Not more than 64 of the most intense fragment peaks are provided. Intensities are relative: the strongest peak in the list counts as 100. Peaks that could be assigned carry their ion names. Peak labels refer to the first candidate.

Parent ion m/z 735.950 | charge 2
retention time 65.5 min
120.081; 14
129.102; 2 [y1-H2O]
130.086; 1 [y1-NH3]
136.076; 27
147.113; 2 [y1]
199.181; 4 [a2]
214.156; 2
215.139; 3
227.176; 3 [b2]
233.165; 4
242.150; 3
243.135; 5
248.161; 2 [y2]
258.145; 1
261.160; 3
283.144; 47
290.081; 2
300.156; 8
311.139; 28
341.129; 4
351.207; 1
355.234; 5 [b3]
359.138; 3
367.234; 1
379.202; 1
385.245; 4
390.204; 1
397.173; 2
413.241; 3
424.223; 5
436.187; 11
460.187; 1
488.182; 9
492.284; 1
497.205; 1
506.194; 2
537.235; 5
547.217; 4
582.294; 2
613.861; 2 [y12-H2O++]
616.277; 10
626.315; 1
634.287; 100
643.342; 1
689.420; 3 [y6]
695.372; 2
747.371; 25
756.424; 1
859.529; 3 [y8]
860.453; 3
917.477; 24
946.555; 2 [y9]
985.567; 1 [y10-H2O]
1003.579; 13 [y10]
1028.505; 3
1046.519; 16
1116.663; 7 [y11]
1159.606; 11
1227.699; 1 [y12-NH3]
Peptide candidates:
1) ILQLGSGLTNLITK, probability 90%
Modified residues: none
Share of listed intensity explained: 11%
Bond coverage: 8 of 13
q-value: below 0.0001
Further peaks fit a co-eluting peptide: YFLEGIIPTC(+57.02)EK/2 at m/z 735.37, with 311.139 (b2), 424.223 (b3), 436.187 (y3), 537.235 (y4), 634.287 (y5), 747.371 (y6), 860.453 (y7), 917.477 (y8), 1046.519 (y9), 1159.606 (y10)

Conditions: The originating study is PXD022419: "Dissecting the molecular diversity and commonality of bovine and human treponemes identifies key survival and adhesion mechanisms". Conditions of this sample: organism: Treponema phagedenis; material: cell pellet. Proteins were cut into peptides with trypsin. Spectra were acquired on Q Exactive.